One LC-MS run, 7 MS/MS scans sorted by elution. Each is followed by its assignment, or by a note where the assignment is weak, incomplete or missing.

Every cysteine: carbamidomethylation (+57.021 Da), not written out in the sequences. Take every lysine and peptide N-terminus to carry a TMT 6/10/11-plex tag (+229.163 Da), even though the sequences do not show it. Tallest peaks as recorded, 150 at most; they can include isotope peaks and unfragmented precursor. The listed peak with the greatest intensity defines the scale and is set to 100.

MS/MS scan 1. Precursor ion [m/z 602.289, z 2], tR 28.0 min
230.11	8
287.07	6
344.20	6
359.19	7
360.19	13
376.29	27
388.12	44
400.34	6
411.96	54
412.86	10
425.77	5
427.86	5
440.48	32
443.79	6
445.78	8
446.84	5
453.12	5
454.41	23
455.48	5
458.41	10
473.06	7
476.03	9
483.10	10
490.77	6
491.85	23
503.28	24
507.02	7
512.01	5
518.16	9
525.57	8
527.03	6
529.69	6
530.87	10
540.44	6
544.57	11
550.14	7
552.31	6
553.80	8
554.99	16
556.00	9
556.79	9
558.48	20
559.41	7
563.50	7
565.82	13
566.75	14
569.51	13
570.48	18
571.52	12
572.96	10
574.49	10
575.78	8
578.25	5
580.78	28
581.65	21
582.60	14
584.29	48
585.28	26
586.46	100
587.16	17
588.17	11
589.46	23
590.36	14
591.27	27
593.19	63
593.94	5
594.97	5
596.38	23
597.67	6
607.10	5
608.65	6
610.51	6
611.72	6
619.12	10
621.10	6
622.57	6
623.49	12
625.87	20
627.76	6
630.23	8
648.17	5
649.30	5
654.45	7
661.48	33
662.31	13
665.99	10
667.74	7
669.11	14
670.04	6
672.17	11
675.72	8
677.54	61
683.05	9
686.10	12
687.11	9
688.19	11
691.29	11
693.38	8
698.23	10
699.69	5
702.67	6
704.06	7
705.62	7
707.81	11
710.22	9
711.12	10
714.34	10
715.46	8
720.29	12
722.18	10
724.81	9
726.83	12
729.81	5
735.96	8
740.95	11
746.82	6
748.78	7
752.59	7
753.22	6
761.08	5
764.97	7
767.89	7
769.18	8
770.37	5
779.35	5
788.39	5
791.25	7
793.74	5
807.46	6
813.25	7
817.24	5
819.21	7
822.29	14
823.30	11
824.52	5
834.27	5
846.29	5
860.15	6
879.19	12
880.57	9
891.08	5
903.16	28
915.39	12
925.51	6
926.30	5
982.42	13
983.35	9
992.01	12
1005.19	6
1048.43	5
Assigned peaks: no assignments
Rank 1: none found
Neutral mass: 1202.563 Da

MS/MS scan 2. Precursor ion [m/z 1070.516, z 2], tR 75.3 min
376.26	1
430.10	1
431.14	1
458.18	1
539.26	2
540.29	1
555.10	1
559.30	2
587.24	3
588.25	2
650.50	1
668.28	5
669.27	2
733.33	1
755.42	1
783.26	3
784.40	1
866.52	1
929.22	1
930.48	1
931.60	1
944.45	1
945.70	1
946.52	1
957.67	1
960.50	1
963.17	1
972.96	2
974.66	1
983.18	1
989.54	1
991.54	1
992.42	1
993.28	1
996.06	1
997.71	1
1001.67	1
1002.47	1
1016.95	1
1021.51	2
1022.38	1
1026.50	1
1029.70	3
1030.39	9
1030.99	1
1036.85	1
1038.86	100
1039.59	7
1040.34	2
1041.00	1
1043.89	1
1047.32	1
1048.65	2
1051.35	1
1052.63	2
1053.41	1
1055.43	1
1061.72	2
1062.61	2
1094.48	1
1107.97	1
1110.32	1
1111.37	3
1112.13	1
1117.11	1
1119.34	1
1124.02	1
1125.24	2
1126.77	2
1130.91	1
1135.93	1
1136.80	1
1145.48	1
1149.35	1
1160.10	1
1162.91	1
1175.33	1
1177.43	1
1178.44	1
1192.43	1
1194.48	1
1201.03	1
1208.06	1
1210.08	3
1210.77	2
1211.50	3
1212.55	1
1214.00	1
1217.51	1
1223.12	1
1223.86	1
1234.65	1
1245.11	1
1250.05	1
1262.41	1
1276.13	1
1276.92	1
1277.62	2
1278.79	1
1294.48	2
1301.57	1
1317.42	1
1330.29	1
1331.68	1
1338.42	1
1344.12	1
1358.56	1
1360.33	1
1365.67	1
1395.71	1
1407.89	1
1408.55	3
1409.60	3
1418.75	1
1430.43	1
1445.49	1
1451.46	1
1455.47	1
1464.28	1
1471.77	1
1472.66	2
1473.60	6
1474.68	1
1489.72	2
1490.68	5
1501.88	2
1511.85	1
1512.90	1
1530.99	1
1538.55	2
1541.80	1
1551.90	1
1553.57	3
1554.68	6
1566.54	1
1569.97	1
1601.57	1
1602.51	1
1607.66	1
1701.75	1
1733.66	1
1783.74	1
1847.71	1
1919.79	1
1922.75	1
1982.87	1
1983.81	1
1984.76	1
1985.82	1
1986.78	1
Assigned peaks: 668.28 is y(3) +EYK | 1553.57 is y(10) | 587.24 is b(3) +NNE | 1472.66 is b(10) | 1030.39 is y(6)-NH3 | 669.27 is y(3) isotope
Rank 1: NNEPVM(+15.99)YTYDEYK, probability 0.90
Modifications: oxidation on M6; Monoisotopic mass: 2139.0236 Da; Share of listed intensity explained: 8%; Protein: Collagen alpha-1(VIII) chain (COL8A1, P27658); Taxon: Homo sapiens; Neutral mass: 2139.017 Da

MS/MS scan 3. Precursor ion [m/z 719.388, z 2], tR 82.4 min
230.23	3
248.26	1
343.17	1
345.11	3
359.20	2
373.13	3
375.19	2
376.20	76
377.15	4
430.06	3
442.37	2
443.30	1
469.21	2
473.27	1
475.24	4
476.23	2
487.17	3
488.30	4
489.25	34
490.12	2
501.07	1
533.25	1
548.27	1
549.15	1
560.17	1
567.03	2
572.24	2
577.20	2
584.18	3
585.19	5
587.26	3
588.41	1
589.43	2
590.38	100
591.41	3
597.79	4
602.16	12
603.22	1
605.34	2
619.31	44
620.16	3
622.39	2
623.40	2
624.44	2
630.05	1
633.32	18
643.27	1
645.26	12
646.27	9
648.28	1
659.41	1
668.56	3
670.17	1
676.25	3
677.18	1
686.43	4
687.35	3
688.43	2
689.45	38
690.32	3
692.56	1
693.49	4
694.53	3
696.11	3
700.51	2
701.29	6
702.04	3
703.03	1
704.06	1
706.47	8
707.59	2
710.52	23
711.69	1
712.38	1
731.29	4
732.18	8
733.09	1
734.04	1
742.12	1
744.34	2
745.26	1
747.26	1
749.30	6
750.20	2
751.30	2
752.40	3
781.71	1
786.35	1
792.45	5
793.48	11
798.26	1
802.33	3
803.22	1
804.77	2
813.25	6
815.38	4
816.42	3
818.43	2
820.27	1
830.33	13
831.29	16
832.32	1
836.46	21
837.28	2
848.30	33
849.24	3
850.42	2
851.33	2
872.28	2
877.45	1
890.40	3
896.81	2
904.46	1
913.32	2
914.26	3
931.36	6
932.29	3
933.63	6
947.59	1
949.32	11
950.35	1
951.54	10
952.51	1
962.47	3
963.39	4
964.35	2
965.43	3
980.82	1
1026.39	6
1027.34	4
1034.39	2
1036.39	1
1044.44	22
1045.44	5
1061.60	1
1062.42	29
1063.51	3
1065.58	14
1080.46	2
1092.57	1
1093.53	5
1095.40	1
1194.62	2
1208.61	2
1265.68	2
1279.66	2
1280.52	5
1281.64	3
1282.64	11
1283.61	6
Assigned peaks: no assignments
Rank 1: unknown
Neutral mass: 1436.761 Da

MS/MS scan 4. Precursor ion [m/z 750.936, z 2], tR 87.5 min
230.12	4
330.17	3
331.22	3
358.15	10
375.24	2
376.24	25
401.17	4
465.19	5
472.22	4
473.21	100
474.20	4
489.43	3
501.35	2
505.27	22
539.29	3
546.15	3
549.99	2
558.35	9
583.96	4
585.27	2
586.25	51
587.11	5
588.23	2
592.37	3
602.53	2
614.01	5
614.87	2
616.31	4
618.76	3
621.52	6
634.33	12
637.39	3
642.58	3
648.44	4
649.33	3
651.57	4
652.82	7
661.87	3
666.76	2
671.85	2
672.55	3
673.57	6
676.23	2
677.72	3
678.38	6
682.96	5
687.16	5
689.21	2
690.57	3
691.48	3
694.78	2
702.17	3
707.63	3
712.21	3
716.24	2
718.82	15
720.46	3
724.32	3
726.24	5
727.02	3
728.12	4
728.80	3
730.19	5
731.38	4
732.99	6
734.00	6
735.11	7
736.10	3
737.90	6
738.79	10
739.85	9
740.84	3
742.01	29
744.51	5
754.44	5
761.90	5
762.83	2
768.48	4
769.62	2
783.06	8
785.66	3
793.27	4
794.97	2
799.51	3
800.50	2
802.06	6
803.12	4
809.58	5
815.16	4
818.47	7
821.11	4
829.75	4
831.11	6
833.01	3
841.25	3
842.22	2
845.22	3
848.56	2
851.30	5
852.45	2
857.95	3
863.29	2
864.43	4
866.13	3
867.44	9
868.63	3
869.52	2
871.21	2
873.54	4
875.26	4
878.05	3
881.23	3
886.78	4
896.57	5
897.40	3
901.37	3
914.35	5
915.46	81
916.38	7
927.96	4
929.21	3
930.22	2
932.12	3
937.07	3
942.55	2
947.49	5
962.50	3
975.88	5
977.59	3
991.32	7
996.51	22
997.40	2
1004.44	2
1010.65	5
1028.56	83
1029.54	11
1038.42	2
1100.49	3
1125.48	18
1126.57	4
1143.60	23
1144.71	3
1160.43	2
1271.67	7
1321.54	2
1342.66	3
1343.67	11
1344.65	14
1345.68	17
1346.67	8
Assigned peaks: no assignments
Rank 1: no reliable match
Neutral mass: 1499.857 Da

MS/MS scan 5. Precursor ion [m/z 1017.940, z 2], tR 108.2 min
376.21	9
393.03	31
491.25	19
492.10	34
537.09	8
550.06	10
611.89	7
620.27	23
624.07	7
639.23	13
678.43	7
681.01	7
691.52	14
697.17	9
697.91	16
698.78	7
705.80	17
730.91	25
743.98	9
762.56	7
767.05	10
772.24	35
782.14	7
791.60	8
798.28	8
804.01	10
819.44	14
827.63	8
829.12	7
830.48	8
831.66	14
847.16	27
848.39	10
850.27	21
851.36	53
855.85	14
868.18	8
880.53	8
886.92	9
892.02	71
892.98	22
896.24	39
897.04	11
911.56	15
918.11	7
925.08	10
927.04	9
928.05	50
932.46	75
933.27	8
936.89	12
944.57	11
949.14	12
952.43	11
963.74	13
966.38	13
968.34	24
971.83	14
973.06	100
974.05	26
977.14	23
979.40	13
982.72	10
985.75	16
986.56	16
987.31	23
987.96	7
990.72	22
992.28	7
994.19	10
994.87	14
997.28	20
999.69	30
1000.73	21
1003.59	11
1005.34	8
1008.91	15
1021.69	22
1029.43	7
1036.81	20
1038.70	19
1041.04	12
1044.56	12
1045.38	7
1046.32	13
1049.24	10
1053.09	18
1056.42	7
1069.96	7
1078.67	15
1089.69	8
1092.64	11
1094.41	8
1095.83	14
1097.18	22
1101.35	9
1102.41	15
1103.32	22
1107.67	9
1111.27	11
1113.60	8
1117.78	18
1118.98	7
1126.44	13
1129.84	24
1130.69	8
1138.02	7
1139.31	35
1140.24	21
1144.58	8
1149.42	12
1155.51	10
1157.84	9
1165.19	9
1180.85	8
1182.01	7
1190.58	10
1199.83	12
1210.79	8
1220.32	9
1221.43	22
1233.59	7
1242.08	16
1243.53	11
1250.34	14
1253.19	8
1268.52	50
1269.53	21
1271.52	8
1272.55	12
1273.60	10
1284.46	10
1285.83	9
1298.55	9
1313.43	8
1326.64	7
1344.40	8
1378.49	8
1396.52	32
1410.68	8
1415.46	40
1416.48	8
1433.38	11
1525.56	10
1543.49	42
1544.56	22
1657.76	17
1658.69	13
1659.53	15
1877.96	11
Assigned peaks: no assignments
Rank 1: none found
Neutral mass: 2033.865 Da

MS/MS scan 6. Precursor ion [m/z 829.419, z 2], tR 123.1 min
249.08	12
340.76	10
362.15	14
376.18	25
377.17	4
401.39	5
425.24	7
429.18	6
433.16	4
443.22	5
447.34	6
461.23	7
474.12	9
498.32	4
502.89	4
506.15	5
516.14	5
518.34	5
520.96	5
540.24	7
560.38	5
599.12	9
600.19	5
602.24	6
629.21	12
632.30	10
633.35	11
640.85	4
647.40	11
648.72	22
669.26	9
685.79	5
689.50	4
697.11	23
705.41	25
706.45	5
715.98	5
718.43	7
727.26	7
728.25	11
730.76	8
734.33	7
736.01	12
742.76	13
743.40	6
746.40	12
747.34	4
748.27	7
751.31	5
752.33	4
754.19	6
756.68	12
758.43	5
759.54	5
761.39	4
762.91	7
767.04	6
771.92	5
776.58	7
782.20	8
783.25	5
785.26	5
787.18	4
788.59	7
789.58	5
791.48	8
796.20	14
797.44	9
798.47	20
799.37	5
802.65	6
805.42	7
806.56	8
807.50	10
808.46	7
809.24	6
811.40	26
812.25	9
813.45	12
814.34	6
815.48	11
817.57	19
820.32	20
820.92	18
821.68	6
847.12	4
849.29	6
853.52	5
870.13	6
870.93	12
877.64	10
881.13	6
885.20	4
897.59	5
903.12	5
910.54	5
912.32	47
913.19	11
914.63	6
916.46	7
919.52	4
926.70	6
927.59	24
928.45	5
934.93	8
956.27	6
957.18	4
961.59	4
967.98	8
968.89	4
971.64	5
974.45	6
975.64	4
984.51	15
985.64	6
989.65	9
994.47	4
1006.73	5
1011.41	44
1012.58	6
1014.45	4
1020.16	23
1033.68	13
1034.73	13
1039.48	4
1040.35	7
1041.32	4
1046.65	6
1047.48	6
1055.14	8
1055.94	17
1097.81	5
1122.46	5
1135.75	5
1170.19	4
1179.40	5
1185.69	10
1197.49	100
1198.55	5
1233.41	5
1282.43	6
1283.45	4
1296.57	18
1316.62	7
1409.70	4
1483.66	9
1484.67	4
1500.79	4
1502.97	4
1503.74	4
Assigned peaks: no assignments
Rank 1: no peptide assigned
Neutral mass: 1656.823 Da

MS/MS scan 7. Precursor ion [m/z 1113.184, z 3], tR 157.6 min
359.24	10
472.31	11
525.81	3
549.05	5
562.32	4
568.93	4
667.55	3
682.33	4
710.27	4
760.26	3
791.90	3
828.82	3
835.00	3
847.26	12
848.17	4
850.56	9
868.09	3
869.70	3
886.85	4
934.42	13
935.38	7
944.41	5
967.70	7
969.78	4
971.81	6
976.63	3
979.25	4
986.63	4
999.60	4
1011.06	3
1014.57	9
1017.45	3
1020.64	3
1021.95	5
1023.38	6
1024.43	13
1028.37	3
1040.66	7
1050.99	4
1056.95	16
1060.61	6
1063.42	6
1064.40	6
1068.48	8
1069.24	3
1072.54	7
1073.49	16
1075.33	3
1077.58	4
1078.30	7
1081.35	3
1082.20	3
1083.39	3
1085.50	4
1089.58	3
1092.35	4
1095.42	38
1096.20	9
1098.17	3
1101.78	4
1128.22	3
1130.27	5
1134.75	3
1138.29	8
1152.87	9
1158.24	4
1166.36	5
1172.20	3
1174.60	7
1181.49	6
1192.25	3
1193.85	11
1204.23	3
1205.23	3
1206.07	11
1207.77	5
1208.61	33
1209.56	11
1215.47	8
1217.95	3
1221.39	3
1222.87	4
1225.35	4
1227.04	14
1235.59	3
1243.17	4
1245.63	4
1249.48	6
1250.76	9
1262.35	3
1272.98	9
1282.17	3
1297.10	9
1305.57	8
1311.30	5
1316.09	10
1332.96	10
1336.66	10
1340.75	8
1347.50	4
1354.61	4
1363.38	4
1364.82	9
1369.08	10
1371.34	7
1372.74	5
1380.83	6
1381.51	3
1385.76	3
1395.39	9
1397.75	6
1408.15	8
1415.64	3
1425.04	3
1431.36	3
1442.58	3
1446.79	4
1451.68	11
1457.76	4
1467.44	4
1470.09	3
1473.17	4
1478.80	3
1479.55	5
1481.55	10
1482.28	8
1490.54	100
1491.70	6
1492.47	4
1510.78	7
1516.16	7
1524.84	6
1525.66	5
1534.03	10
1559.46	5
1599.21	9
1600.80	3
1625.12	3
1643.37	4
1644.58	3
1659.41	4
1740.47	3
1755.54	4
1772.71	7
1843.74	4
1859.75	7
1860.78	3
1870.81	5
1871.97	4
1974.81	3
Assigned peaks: 760.26 is y(6) | 847.26 is y(7) +S | 934.42 is y(8) +S | 1063.42 is y(9) +E | 1363.38 is y(12) +GNE | 1024.43 is b(7) | 1095.42 is b(8) +A | 1208.61 is b(9) +I | 1336.66 is b(10) +Q | 1451.68 is b(11) +D | 850.56 is b(13)++ +FT | 1859.75 is b(14) +C | 1974.81 is b(15) +D | 1073.49 is b(17)++ +GN | 1138.29 is b(18)++ +E | 1534.03 is b(25)++ | 1077.58 is b(8)-H2O | 359.24 is y(3) or b(1) | 472.31 is y(4) or b(2) | 1490.54 is y(26)++ or b(24)++ | 848.17 is y(7) isotope | 935.38 is y(8) isotope | 1209.56 is b(9) isotope | 1860.78 is b(14) isotope
Rank 1: EIPIQDVAIQDFTCDGNEESSCQLSPR, probability 0.99
Modifications: only the fixed ones; Monoisotopic mass: 3336.5441 Da; Share of listed intensity explained: 35%; Protein: Slit homolog 3 protein (SLIT3, O75094); Taxon: Homo sapiens; Neutral mass: 3336.530 Da

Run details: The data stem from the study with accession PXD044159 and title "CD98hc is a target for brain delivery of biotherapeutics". The sample derives from Homo sapiens. The protein sample was treated with trypsin for digestion. MS/MS on Orbitrap Fusion, fragmentation by CID. MS2 resolution: low (0.5 m/z tolerance).